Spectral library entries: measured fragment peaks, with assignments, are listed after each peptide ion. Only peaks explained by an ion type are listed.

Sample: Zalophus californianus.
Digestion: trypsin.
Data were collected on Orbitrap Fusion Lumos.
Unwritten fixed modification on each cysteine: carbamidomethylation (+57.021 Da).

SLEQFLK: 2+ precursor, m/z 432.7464
173.13 : 100 a2, 664.37 : 27 y5, 258.11 : 16 internal EQ, 147.11 : 13 y1, 387.17 : 12 internal EQF-H2O, 405.18 : 12 internal EQF
407.27 : 12 y3, 646.36 : 11 y5-H2O, 120.08 : 11 imm. F, 260.20 : 10 y2, 201.12 : 10 b2, 240.10 : 10 internal EQ-H2O
129.10 : 7 y1-H2O, 130.09 : 6 y1-NH3, 535.32 : 6 y4, 518.30 : 6 y4-NH3, 517.31 : 3 y4-H2O, 233.16 : 3 internal FL-CO
215.14 : 2 internal LE-CO, 777.45 : 2 y6, 102.05 : 2 imm. E, 276.13 : 2 internal QF, 243.13 : 2 internal LE, 389.22 : 2 internal QFL
242.19 : 2 y2-H2O, 261.16 : 1 internal FL, 248.14 : 1 internal QF-CO
Chance of being right: 0.99

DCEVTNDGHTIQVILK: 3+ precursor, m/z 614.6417
669.87 : 100 y12 2+, 147.11 : 80 y1, 260.20 : 75 y2, 276.07 : 71 b2, 719.41 : 54 y13 2+, 405.11 : 52 b3
814.54 : 48 y7, 783.93 : 37 y14 2+, 187.14 : 34 y3 2+, 248.07 : 31 a2, 619.35 : 30 y11 2+, 774.92 : 29 y14-H2O 2+
373.28 : 24 y3, 1008.62 : 22 y9, 713.50 : 20 y6, 710.40 : 19 y13-H2O 2+
Chance of being right: 0.99

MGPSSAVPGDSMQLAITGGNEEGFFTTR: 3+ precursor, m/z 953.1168
1315.59 : 100 y12, 1214.55 : 94 y11, 616.24 : 49 internal PGDSMQ, 630.29 : 44 b7, 1428.67 : 37 y13, 728.38 : 37 y6
1157.52 : 37 y10, 857.42 : 28 y7, 1499.72 : 25 y14, 612.28 : 22 b7-H2O, 1245.53 : 22 b13, 524.28 : 17 y4
1100.50 : 16 y9, 377.22 : 15 y3, 1298.57 : 14 y12-NH3, 531.23 : 13 b6, 602.30 : 12 a7, 513.22 : 12 b6-H2O
175.12 : 12 y1, 270.11 : 11 internal PGD, 1197.53 : 10 y11-NH3, 1117.47 : 10 b12, 1612.80 : 9 y15, 357.14 : 8 internal PGDS
373.15 : 8 b4, 671.35 : 8 y5, 1411.65 : 7 b15-H2O, 276.17 : 7 y2
Chance of being right: 0.99

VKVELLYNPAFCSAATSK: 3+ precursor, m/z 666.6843
871.40 : 100 y8, 724.33 : 54 y7, 959.56 : 46 b8, 1039.49 : 41 y10, 564.30 : 32 y6, 682.45 : 27 b6
942.44 : 27 y9, 335.19 : 24 y3, 520.25 : 21 y10 2+, 845.51 : 19 b7, 406.23 : 16 y4, 569.37 : 13 b5
234.14 : 13 y2, 477.27 : 12 y5, 342.20 : 10 internal VEL, 228.17 : 9 b2, 706.32 : 8 y7-H2O
Chance of being right: 0.99

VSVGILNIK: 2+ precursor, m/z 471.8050
657.43 : 100 y6, 159.11 : 68 a2, 843.53 : 51 y8, 187.11 : 49 b2, 756.50 : 40 y7, 487.33 : 38 y4
129.10 : 35 y1-H2O, 374.24 : 31 y3, 147.11 : 30 y1, 228.14 : 25 internal LN, 357.22 : 23 y3-NH3, 398.24 : 17 internal GILN
260.20 : 16 y2, 244.17 : 16 y4 2+, 130.09 : 14 y1-NH3, 169.10 : 13 b2-H2O, 284.20 : 12 internal GIL, 244.13 : 11 internal SVG
143.12 : 11 internal GI-CO, 341.22 : 11 internal ILN, 600.41 : 10 y5, 200.14 : 10 internal LN-CO, 270.18 : 9 internal VGI, 268.17 : 9 b3-H2O
171.11 : 9 internal GI, 199.18 : 8 internal IL-CO, 329.22 : 7 y6 2+, 227.18 : 6 internal IL
Chance of being right: 0.99